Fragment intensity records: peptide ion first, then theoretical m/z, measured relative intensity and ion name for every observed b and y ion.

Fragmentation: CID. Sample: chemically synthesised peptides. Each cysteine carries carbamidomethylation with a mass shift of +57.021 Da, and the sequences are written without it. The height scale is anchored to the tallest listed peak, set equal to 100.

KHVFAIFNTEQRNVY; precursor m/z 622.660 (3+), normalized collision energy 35
182.081	3	y1
183.118	1	b3(2+)
256.653	1	b4(2+)
266.161	1	b2
276.150	1	y4(2+)
281.150	1	y2
292.171	1	b5(2+)
340.180	1	y5(2+)
348.713	1	b6(2+)
365.230	1	b3
395.193	1	y3
404.701	1	y6(2+)
422.247	2	b7(2+)
455.225	1	y7(2+)
479.269	2	b8(2+)
512.246	2	y8(2+)
512.298	2	b4
529.793	17	b9(2+)
551.294	3	y4
583.335	1	b5
585.781	5	y9(2+)
594.314	12	b10(2+)
642.323	1	y10(2+)
658.343	4	b11(2+)
677.841	1	y11(2+)
679.352	7	y5
696.419	4	b6
736.394	3	b12(2+)
751.375	1	y12(2+)
793.415	22	b13(2+)
800.910	1	y13(2+)
808.395	3	y6
842.950	100	b14(2+)
843.488	100	b7
869.439	2	y14(2+)
909.442	2	y7
957.531	1	b8
1023.485	1	y8
1058.578	1	b9
1170.554	1	y9
1187.621	1	b10
1283.638	1	y10

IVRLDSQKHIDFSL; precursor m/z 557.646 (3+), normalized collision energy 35
185.134	1	b3(2+)
213.160	1	b2
219.134	6	y2
299.190	1	b5(2+)
366.190	3	y6(2+)
366.202	3	y3
369.261	1	b3
406.735	1	b7(2+)
430.237	1	y7(2+)
470.782	1	b8(2+)
481.229	2	y4
482.345	2	b4
494.267	1	y8(2+)
537.783	14	y9(2+)
539.312	6	b9(2+)
594.313	1	y5
595.854	23	b10(2+)
597.372	19	b5
653.367	31	b11(2+)
684.404	1	b6
726.902	55	b12(2+)
729.889	2	y12(2+)
731.372	1	y6
770.418	100	b13(2+)
779.423	15	y13(2+)
812.462	3	b7
859.467	1	y7
940.557	1	b8
987.526	1	y8
1074.558	1	y9
1077.616	1	b9

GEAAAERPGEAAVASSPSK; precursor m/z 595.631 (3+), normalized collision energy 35
187.071	9	b2
234.145	1	y2
258.108	13	b3
329.146	15	b4
331.198	6	y3
338.187	4	y7(2+)
343.167	3	b7(2+)
373.706	1	y8(2+)
391.693	1	b8(2+)
400.183	13	b5
409.224	1	y9(2+)
418.230	27	y4
420.204	1	b9(2+)
473.746	1	y10(2+)
484.725	5	b10(2+)
502.256	1	y11(2+)
505.262	43	y5
520.244	24	b11(2+)
529.225	5	b6
550.783	14	y12(2+)
555.762	100	b12(2+)
576.299	73	y6
605.297	42	b13(2+)
628.833	18	y13(2+)
640.815	63	b14(2+)
675.367	47	y7
684.331	39	b15(2+)
685.326	18	b7
693.355	56	y14(2+)
727.847	7	b16(2+)
728.873	90	y15(2+)
746.404	12	y8
764.392	55	y16(2+)
776.374	1	b17(2+)
782.379	2	b8
799.910	91	y17(2+)
817.441	5	y9
819.890	3	b18(2+)
839.401	1	b9
864.432	1	y18(2+)
968.443	2	b10
1003.505	1	y11
1039.480	1	b11
1100.558	3	y12
1110.517	6	b12
1209.586	1	b13

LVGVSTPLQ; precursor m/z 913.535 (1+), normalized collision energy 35
270.181	1	b3
357.213	80	y3
369.250	8	b4
456.282	2	b5
458.261	24	y4
545.293	20	y5
557.329	31	b6
644.361	4	y6
654.382	27	b7
701.383	40	y7
767.466	100	b8
800.451	51	y8

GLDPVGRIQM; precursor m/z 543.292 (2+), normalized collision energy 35
171.113	5	b2
278.117	5	y2
286.140	17	b3
348.195	1	b7(2+)
352.200	1	y6(2+)
391.201	3	y3
400.726	100	y7(2+)
404.737	1	b8(2+)
458.239	47	y8(2+)
468.767	62	b9(2+)
482.261	9	b5
547.302	1	y4
604.324	18	y5
695.383	6	b7
703.392	4	y6
800.445	37	y7
808.468	16	b8
915.472	10	y8
936.526	10	b9
1028.556	1	y9